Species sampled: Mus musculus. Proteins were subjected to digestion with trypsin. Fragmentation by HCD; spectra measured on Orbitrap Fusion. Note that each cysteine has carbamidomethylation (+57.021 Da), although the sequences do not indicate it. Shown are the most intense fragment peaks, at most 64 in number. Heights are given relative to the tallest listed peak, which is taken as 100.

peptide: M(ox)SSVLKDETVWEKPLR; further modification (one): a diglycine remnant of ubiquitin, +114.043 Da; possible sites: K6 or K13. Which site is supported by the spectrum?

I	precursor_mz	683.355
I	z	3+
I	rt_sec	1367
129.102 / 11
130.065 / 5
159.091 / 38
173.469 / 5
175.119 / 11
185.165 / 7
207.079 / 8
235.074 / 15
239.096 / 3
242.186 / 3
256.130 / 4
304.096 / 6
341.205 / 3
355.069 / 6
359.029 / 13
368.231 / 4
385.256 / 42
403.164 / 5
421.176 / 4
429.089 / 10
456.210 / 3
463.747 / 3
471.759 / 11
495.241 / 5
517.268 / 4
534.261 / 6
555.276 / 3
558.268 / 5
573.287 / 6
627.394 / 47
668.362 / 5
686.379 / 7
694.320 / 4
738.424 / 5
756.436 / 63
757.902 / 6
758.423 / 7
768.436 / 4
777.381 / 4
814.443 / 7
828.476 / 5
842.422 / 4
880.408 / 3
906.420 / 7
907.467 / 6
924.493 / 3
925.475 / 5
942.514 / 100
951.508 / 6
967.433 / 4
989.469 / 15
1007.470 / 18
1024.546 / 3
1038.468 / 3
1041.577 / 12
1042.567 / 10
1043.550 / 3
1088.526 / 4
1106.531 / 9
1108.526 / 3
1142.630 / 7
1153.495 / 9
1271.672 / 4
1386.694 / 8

Result: site K13, M(ox)SSVLKDETVWEK(gg)PLR. Supporting ion data: y4 at 627.394, y5 at 756.436 and b9 at 1007.470. Fit: K13, not K6.

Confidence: near certain, 99%
Fragment ions: 175.119 (y1 +R), 385.256 (y3 +PL), 627.394 (y4 +K(gg)), 756.436 (y5 +E), 942.514 (y6 +W), 471.759 (y6^2), 1041.577 (y7 +V), 1142.630 (y8 +T), 1271.672 (y9 +E), 1386.694 (y10 +D), 757.902 (y11^2 +K), 814.443 (y12^2 +L), 235.074 (b2 +M(ox)S), 421.176 (b4 +SV), 534.261 (b5 +L), 777.381 (b7 +KD), 906.420 (b8 +E), 1007.470 (b9 +T), 1106.531 (b10 +V), 368.231 (y3-NH3), 738.424 (y5-H2O), 304.096 (b3-H2O), 403.164 (b4-H2O), 842.422 (b8-CH4SO), 989.469 (b9-H2O), 1088.526 (b10-H2O), 207.079 (a2), 242.186 (internal-LK), 558.268 (internal-WEK(gg)), 159.091 (imm(W))